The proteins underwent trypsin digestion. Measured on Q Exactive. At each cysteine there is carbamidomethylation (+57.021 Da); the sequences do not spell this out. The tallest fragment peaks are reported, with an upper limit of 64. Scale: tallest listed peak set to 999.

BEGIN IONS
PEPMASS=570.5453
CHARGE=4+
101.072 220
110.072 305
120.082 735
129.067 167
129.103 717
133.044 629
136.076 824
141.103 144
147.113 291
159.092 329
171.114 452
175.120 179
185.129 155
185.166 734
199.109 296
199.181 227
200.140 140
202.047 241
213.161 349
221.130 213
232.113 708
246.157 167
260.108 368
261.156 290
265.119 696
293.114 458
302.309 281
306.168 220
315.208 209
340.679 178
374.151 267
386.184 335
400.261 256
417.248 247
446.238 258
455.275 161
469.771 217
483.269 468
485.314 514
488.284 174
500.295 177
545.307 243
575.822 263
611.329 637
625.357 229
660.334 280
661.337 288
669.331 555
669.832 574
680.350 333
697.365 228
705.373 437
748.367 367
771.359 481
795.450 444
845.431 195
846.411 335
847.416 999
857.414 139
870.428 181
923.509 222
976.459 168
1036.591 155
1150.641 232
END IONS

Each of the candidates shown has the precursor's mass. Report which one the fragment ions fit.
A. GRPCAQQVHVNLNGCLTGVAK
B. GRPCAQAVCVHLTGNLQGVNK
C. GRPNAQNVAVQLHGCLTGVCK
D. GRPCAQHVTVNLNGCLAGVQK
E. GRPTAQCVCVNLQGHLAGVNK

E, peptide GRPTAQCVCVNLQGHLAGVNK.

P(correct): 99%
Marked peaks: {"101.072": "immonium Q", "110.072": "immonium H", "129.103": "y1-18", "133.044": "immonium C(cam)", "147.113": "y1", "261.156": "y2", "306.168": "b6^2", "374.151": "int(CVN)", "386.184": "b7^2", "417.248": "y4", "455.275": "a5", "483.269": "b5", "488.284": "y5", "575.822": "y11^2", "611.329": "b6", "625.357": "y12^2", "669.832": "b12-18^2", "705.373": "y13^2", "771.359": "b7", "795.450": "y8", "870.428": "b8", "923.509": "y9", "1036.591": "y10", "1150.641": "y11"}